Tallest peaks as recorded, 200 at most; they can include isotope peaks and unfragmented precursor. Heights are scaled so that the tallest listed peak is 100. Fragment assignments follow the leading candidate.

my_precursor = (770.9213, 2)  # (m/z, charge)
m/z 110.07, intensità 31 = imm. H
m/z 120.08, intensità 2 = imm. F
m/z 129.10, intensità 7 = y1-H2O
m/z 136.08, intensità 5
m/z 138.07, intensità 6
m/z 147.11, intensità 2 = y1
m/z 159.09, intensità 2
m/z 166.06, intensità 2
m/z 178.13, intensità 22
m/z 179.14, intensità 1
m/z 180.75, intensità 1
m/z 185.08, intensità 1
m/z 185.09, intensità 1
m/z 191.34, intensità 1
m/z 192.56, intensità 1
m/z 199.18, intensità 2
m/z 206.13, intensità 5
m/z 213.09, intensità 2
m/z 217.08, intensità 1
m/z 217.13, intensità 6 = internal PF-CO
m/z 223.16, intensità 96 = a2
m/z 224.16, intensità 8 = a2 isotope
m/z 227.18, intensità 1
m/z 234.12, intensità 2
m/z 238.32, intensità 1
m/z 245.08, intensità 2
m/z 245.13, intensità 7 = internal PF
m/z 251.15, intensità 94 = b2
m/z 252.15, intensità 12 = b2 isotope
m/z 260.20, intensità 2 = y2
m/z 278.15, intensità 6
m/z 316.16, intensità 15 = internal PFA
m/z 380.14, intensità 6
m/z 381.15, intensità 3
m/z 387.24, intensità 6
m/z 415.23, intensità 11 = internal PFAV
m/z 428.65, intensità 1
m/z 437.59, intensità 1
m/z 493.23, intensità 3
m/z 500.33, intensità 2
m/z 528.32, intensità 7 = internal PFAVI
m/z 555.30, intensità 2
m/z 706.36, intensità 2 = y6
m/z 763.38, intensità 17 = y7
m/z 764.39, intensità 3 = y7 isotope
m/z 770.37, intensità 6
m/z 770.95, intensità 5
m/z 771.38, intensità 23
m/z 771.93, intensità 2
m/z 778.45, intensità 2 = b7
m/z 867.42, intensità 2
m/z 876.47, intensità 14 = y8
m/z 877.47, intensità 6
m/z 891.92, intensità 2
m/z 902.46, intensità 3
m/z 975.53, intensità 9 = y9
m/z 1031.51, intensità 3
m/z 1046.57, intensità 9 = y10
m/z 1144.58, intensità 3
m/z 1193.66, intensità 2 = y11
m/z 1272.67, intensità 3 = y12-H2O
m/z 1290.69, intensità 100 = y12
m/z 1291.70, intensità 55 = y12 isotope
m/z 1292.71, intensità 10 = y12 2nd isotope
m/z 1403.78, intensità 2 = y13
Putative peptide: HLPFAVIGSTEELK
Match probability: 99%
Next best: nothing close
Elemental formula: C71H113N17O21; Calculated mass: 1539.8297 Da; Protein: Septin-6 (SEPTIN6, Q14141); Position in protein: 232-245; Taxon: Homo sapiens

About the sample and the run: Sample organism: Homo sapiens. Acquired with HCD fragmentation.